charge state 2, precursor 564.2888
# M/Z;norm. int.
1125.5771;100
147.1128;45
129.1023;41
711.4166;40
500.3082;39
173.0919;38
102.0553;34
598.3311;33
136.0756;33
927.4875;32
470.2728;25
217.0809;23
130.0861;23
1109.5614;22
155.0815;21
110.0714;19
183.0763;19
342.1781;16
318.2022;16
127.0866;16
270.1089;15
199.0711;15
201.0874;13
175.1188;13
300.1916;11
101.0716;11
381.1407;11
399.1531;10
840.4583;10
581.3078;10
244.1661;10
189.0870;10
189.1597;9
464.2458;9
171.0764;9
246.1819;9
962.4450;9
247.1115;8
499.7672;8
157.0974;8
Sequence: EASELQSHVK
P(correct): 0.99
Modified residues: none
Elemental formula: C47H78N14O18
Theoretical neutral mass: 1126.5619 Da
Mass error: +1.1 ppm
Explained intensity: 58%
Protein: Nebulin isoform X1 (neb, A0AC58GGB3)
Protein positions: 5648-5657
Ion assignments: 101.0716 = imm Q, 102.0553 = a1, 110.0714 = imm H, 129.1023 = y1-H2O, 130.0861 = y1-NH3, 147.1128 = y1, 173.0919 = a2, 183.0763 = b2-H2O, 189.0870 = int SE-CO, 199.0711 = int SE-H2O, 201.0874 = b2, 217.0809 = int SE, 246.1819 = y2, 270.1089 = b3-H2O, 399.1531 = b4-H2O, 464.2458 = y8 2+, 470.2728 = y4, 499.7672 = y9 2+, 581.3078 = y5-NH3, 598.3311 = y5, 711.4166 = y6, 840.4583 = y7, 927.4875 = y8

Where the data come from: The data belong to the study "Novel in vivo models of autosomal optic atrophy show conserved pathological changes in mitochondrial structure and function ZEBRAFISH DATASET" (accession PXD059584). The sample derives from Danio rerio. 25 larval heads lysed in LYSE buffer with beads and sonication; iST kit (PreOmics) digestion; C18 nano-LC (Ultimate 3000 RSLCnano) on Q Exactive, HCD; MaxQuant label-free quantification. Sample details: material: larval heads. The sample was digested using trypsin. Instrument = Q Exactive. Charge deconvolution was applied to those fragments whose charge was readable.